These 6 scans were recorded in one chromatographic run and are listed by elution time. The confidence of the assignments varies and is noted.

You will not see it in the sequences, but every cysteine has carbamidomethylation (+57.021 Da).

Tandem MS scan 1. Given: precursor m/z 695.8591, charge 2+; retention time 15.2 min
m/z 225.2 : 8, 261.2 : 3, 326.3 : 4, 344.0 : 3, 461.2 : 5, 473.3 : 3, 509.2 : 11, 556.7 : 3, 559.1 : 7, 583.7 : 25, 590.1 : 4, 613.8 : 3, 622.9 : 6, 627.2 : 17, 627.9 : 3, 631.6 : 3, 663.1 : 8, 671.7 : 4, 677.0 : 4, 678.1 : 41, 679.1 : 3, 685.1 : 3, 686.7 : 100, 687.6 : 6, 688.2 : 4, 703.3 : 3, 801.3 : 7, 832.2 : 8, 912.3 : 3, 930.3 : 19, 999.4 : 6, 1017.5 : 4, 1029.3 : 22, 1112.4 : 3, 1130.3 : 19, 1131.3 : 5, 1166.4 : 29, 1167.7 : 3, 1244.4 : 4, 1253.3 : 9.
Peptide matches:
1. HSHVEIENAINK [99%]
Precursor error: +2.6 ppm; Bond coverage: 10 of 11; Protein: Septation ring formation regulator EzrA (ezrA, A0A2T5IR57); Location: 515-526; Residues whose order the peaks leave open: N8-A9
Assigned peaks:
m/z 225.2 : 8 <unassigned>, 261.2 : 3 <y2>, 326.3 : 4 <unassigned>, 344.0 : 3 <b3-H2O>, 461.2 : 5 <b4>, 473.3 : 3 <unassigned>, 509.2 : 11 <b9^2>, 556.7 : 3 <unassigned>, 559.1 : 7 <y5>, 583.7 : 25 <y10^2>, 590.1 : 4 <b5>, 613.8 : 3 <unassigned>, 622.9 : 6 <unassigned>, 627.2 : 17 <y11^2>, 627.9 : 3 <unassigned>, 631.6 : 3 <unassigned>, 663.1 : 8 <unassigned>, 671.7 : 4 <unassigned>, 677.0 : 4 <unassigned>, 678.1 : 41 <unassigned>, 679.1 : 3 <unassigned>, 685.1 : 3 <b6-H2O>, 686.7 : 100 <prec-H2O^2>, 687.6 : 6 <unassigned>, 688.2 : 4 <y6>, 703.3 : 3 <b6>, 801.3 : 7 <y7>, 832.2 : 8 <b7>, 912.3 : 3 <y8-H2O>, 930.3 : 19 <y8>, 999.4 : 6 <b9-H2O>, 1017.5 : 4 <b9>, 1029.3 : 22 <y9>, 1112.4 : 3 <b10-H2O>, 1130.3 : 19 <b10>, 1131.3 : 5 <b10 iso1>, 1166.4 : 29 <y10>, 1167.7 : 3 <unassigned>, 1244.4 : 4 <b11>, 1253.3 : 9 <y11>.

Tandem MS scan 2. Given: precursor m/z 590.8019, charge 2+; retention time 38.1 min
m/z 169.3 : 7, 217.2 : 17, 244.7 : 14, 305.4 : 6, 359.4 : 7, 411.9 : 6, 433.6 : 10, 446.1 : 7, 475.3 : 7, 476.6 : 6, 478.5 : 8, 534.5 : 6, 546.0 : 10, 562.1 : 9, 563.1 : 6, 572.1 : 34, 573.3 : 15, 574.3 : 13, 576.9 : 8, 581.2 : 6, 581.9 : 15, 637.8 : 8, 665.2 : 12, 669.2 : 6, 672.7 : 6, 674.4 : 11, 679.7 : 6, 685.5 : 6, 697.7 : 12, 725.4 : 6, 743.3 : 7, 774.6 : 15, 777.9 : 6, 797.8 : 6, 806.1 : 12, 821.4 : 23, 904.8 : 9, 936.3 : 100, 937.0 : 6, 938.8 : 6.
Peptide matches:
1. LMDFDLAVEK [99%]
Precursor error: +4.0 ppm; Bond coverage: 5 of 9; Protein: Phosphoribosylformylglycinamidine synthase subunit PurL (purL, A0A2T5IIH5); Location: 609-618; Residues whose order the peaks leave open: L1-M2, D5-L6, V8-K10
Assigned peaks:
m/z 169.3 : 7 <unassigned>, 217.2 : 17 <a2>, 244.7 : 14 <b2>, 305.4 : 6 <unassigned>, 359.4 : 7 <unassigned>, 411.9 : 6 <unassigned>, 433.6 : 10 <unassigned>, 446.1 : 7 <y4>, 475.3 : 7 <unassigned>, 476.6 : 6 <unassigned>, 478.5 : 8 <unassigned>, 534.5 : 6 <unassigned>, 546.0 : 10 <unassigned>, 562.1 : 9 <unassigned>, 563.1 : 6 <unassigned>, 572.1 : 34 <unassigned>, 573.3 : 15 <unassigned>, 574.3 : 13 <unassigned>, 576.9 : 8 <unassigned>, 581.2 : 6 <unassigned>, 581.9 : 15 <prec-H2O^2>, 637.8 : 8 <unassigned>, 665.2 : 12 <unassigned>, 669.2 : 6 <unassigned>, 672.7 : 6 <unassigned>, 674.4 : 11 <y6>, 679.7 : 6 <unassigned>, 685.5 : 6 <unassigned>, 697.7 : 12 <unassigned>, 725.4 : 6 <unassigned>, 743.3 : 7 <unassigned>, 774.6 : 15 <unassigned>, 777.9 : 6 <unassigned>, 797.8 : 6 <unassigned>, 806.1 : 12 <b7>, 821.4 : 23 <y7>, 904.8 : 9 <unassigned>, 936.3 : 100 <y8>, 937.0 : 6 <unassigned>, 938.8 : 6 <unassigned>.

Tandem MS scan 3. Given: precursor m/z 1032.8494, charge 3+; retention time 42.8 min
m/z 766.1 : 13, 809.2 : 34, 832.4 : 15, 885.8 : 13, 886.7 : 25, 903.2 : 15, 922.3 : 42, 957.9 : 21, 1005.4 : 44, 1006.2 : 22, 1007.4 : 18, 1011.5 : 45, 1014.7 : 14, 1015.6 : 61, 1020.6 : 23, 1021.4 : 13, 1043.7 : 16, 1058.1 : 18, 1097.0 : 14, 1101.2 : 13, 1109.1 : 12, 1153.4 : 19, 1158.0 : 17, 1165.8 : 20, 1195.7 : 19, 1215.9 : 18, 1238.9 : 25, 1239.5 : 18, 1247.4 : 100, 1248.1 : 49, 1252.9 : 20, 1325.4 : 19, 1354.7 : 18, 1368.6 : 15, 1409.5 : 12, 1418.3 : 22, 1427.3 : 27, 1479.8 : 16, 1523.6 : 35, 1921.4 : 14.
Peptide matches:
1. FLQTLYNMGNAPEPNMTLM[Oxidation]WNEKLPK [50%]
2. FLQTLYNMGNAPEPNM[Oxidation]TLMWNEKLPK [40%]
Positional isomers that this scan does not fully resolve.
Protein: Formate acetyltransferase (C8U37_10680, A0A2T5IM95); Location: 346-371
Assigned peaks (first sequence):
m/z 766.1 : 13 <unassigned>, 809.2 : 34 <y13^2>, 832.4 : 15 <y21^3>, 885.8 : 13 <unassigned>, 886.7 : 25 <unassigned>, 903.2 : 15 <unassigned>, 922.3 : 42 <y15^2>, 957.9 : 21 <y16^2>, 1005.4 : 44 <unassigned>, 1006.2 : 22 <unassigned>, 1007.4 : 18 <unassigned>, 1011.5 : 45 <b8>, 1014.7 : 14 <unassigned>, 1015.6 : 61 <unassigned>, 1020.6 : 23 <unassigned>, 1021.4 : 13 <unassigned>, 1043.7 : 16 <y18^2>, 1058.1 : 18 <unassigned>, 1097.0 : 14 <unassigned>, 1101.2 : 13 <unassigned>, 1109.1 : 12 <y19^2>, 1153.4 : 19 <unassigned>, 1158.0 : 17 <unassigned>, 1165.8 : 20 <unassigned>, 1195.7 : 19 <unassigned>, 1215.9 : 18 <unassigned>, 1238.9 : 25 <unassigned>, 1239.5 : 18 <unassigned>, 1247.4 : 100 <y21^2>, 1248.1 : 49 <unassigned>, 1252.9 : 20 <unassigned>, 1325.4 : 19 <unassigned>, 1354.7 : 18 <y23^2>, 1368.6 : 15 <unassigned>, 1409.5 : 12 <unassigned>, 1418.3 : 22 <b24-H2O^2>, 1427.3 : 27 <b24^2>, 1479.8 : 16 <b13>, 1523.6 : 35 <unassigned>, 1921.4 : 14 <unassigned>.

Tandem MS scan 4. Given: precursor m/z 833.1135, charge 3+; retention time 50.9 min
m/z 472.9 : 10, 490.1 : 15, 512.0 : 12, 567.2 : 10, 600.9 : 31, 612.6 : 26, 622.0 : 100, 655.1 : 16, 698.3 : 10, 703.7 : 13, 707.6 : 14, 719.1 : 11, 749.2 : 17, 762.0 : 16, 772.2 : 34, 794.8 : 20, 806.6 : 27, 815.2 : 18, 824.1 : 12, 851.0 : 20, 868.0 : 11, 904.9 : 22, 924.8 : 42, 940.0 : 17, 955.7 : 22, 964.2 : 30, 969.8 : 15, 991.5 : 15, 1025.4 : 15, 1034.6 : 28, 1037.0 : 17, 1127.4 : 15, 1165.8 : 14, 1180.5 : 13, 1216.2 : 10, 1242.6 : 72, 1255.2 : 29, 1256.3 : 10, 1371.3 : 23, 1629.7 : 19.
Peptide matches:
1. MNQQVSYLYQPYNPAILTLIK [90%]
Precursor error: +4.0 ppm; Bond coverage: 6 of 20; Protein: Phosphoenolpyruvate-protein phosphotransferase (C8U37_10192, A0A2T5IR09); Location: 468-488; Residues whose order the peaks leave open: M1-V5, S6-Y7, P11-I16, L17-K21
Assigned peaks:
m/z 472.9 : 10 <unassigned>, 490.1 : 15 <unassigned>, 512.0 : 12 <unassigned>, 567.2 : 10 <unassigned>, 600.9 : 31 <b5>, 612.6 : 26 <y11-H2O^2>, 622.0 : 100 <y11^2>, 655.1 : 16 <unassigned>, 698.3 : 10 <unassigned>, 703.7 : 13 <unassigned>, 707.6 : 14 <unassigned>, 719.1 : 11 <unassigned>, 749.2 : 17 <b12-H2O^2>, 762.0 : 16 <unassigned>, 772.2 : 34 <unassigned>, 794.8 : 20 <unassigned>, 806.6 : 27 <unassigned>, 815.2 : 18 <unassigned>, 824.1 : 12 <y14^2>, 851.0 : 20 <unassigned>, 868.0 : 11 <unassigned>, 904.9 : 22 <unassigned>, 924.8 : 42 <unassigned>, 940.0 : 17 <y16-H2O^2>, 955.7 : 22 <b16^2>, 964.2 : 30 <b8>, 969.8 : 15 <unassigned>, 991.5 : 15 <unassigned>, 1025.4 : 15 <unassigned>, 1034.6 : 28 <unassigned>, 1037.0 : 17 <unassigned>, 1127.4 : 15 <b9>, 1165.8 : 14 <unassigned>, 1180.5 : 13 <unassigned>, 1216.2 : 10 <unassigned>, 1242.6 : 72 <y11>, 1255.2 : 29 <b10>, 1256.3 : 10 <b10 iso1>, 1371.3 : 23 <unassigned>, 1629.7 : 19 <b13 or y14-NH3>.

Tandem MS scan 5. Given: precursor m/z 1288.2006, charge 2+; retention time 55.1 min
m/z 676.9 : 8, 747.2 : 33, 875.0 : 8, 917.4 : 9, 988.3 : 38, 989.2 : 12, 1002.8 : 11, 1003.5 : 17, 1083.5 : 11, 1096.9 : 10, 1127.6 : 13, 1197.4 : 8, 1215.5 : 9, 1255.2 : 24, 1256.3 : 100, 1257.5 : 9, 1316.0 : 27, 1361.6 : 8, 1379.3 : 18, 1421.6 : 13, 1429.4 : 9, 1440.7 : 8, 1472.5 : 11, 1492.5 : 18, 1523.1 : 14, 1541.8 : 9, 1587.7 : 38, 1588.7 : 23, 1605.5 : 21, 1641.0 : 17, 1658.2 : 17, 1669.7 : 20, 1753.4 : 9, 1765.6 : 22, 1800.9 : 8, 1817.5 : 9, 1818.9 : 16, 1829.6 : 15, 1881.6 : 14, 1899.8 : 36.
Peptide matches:
1. WASLLAAEKILM[Oxidation]EDAGIAPLYQR [90%]
Precursor error: +13.6 ppm; Bond coverage: 9 of 22; Protein: Oligopeptide transport system substrate-binding protein (C8U37_10833, A0A2T5IKW5); Location: 500-522; Residues whose order the peaks leave open: W1-L5, A6-K9, M12-E13, G16-I17, P19-R23
Assigned peaks:
m/z 676.9 : 8 <unassigned>, 747.2 : 33 <y6>, 875.0 : 8 <unassigned>, 917.4 : 9 <y8>, 988.3 : 38 <y9>, 989.2 : 12 <y9 iso1>, 1002.8 : 11 <y18^2>, 1003.5 : 17 <unassigned>, 1083.5 : 11 <b10>, 1096.9 : 10 <unassigned>, 1127.6 : 13 <unassigned>, 1197.4 : 8 <unassigned>, 1215.5 : 9 <y11-NH3>, 1255.2 : 24 <unassigned>, 1256.3 : 100 <unassigned>, 1257.5 : 9 <unassigned>, 1316.0 : 27 <unassigned>, 1361.6 : 8 <y12-H2O>, 1379.3 : 18 <y12>, 1421.6 : 13 <unassigned>, 1429.4 : 9 <unassigned>, 1440.7 : 8 <unassigned>, 1472.5 : 11 <b13>, 1492.5 : 18 <y13>, 1523.1 : 14 <unassigned>, 1541.8 : 9 <unassigned>, 1587.7 : 38 <b14>, 1588.7 : 23 <b14 iso1>, 1605.5 : 21 <y14>, 1641.0 : 17 <unassigned>, 1658.2 : 17 <unassigned>, 1669.7 : 20 <unassigned>, 1753.4 : 9 <unassigned>, 1765.6 : 22 <unassigned>, 1800.9 : 8 <unassigned>, 1817.5 : 9 <unassigned>, 1818.9 : 16 <unassigned>, 1829.6 : 15 <unassigned>, 1881.6 : 14 <unassigned>, 1899.8 : 36 <b18>.

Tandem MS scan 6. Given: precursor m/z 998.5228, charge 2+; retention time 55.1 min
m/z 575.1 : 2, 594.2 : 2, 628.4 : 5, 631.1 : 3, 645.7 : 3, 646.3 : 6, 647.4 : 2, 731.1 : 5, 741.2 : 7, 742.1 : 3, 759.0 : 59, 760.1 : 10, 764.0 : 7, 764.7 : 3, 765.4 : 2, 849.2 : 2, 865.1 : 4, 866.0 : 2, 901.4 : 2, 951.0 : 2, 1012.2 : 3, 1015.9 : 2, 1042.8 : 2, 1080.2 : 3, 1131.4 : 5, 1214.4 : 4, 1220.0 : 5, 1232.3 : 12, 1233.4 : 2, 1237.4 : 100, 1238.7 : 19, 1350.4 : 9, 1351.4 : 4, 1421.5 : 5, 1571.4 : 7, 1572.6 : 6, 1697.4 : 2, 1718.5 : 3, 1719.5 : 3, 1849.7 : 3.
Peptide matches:
1. GLQFEALPQFTPELFMK [99%]
Precursor error: +6.7 ppm; Bond coverage: 9 of 16; Protein: Peptide chain release factor 3 (prfC, A0A2T5IQZ9); Location: 385-401; Residues whose order the peaks leave open: G1-E5, P8-Q9, P12-L14
Assigned peaks:
m/z 575.1 : 2 <unassigned>, 594.2 : 2 <unassigned>, 628.4 : 5 <unassigned>, 631.1 : 3 <unassigned>, 645.7 : 3 <unassigned>, 646.3 : 6 <unassigned>, 647.4 : 2 <unassigned>, 731.1 : 5 <a7>, 741.2 : 7 <b7-H2O>, 742.1 : 3 <unassigned>, 759.0 : 59 <b7>, 760.1 : 10 <b7 iso1>, 764.0 : 7 <y6>, 764.7 : 3 <unassigned>, 765.4 : 2 <unassigned>, 849.2 : 2 <unassigned>, 865.1 : 4 <y7>, 866.0 : 2 <y7 iso1>, 901.4 : 2 <unassigned>, 951.0 : 2 <unassigned>, 1012.2 : 3 <y8>, 1015.9 : 2 <unassigned>, 1042.8 : 2 <unassigned>, 1080.2 : 3 <unassigned>, 1131.4 : 5 <b10>, 1214.4 : 4 <b11-H2O>, 1220.0 : 5 <unassigned>, 1232.3 : 12 <b11>, 1233.4 : 2 <b11 iso1>, 1237.4 : 100 <y10>, 1238.7 : 19 <unassigned>, 1350.4 : 9 <y11>, 1351.4 : 4 <y11 iso1>, 1421.5 : 5 <y12>, 1571.4 : 7 <b14>, 1572.6 : 6 <b14 iso1>, 1697.4 : 2 <unassigned>, 1718.5 : 3 <b15>, 1719.5 : 3 <b15 iso1>, 1849.7 : 3 <b16>.

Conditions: Organism(s): Trichococcus patagoniensis. Sample conditions: strain: DSM 18806T; material: cells; treatment: growth at 30 °C; extract: French press lysate, in-gel tryptic digest; fraction: gel slice a. Digestion enzyme: trypsin. MS instrument: LTQ Orbitrap | fragmentation: CID. The fragment scans are low resolution (about ±0.5 m/z).